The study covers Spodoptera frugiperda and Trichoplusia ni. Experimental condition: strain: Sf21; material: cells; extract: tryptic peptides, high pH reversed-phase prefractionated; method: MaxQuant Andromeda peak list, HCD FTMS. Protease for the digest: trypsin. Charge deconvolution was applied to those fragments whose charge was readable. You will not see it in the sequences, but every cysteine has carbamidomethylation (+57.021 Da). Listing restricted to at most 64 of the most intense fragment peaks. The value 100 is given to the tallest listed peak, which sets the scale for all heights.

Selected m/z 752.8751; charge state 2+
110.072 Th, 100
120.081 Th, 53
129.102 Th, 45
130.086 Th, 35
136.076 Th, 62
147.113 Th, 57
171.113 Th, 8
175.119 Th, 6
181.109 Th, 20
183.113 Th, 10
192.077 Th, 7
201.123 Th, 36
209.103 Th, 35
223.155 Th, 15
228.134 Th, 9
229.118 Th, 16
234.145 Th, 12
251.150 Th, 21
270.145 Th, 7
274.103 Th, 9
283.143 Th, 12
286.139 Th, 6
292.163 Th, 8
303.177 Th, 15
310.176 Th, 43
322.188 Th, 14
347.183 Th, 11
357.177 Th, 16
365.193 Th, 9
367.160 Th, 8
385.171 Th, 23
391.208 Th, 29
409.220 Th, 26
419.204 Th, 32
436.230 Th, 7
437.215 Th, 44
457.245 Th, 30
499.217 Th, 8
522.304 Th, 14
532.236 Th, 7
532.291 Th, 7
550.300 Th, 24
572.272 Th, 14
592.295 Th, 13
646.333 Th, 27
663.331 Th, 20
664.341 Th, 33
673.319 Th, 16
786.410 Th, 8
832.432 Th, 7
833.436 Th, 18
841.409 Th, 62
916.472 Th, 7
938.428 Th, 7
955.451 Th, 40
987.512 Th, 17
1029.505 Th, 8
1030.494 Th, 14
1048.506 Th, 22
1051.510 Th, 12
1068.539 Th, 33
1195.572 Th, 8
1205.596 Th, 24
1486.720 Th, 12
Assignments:
y1 +K: 147.113
y2 +Y: 310.176
y3 +F: 457.245
y4 +D: 572.272
y5 +T: 673.319
y7 +PA: 841.409
y8 +N: 955.451
y9 +L: 1068.539
y10 +H: 1205.596
b2 +EV: 229.118
b4 +AH: 437.215
b5 +L: 550.300
b6 +N: 664.341
b8 +PA: 832.432
b10 +TD: 1048.506
b11 +F: 1195.572
y1-H2O: 129.102
y1-NH3: 130.086
y2-H2O: 292.163
y8-NH3: 938.428
y9-NH3: 1051.510
b4-H2O: 419.204
b5-H2O: 532.291
b6-H2O: 646.333
b10-H2O: 1030.494
a2: 201.123
a4: 409.220
a5: 522.304
int VA: 171.113
int AH-CO: 181.109
int AH: 209.103
int HL-CO: 223.155
int LN: 228.134
int HL: 251.150
int PAT: 270.145
int AHL: 322.188
int HLN: 365.193
int PATD: 385.171
int AHLN: 436.230
immonium H: 110.072
immonium F: 120.081
immonium Y: 136.076
What it could be: {"EVAHLNPATDFYK": "firm, 99%"}
Chemical formula: C69H101N17O21
Calculated monoisotopic mass: 1503.7358 Da
Error: -0.1 ppm
Matched intensity: 81%
Bond coverage: 10 of 12
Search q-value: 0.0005
Order not fixed by the main ion series: E1-V2, P7-A8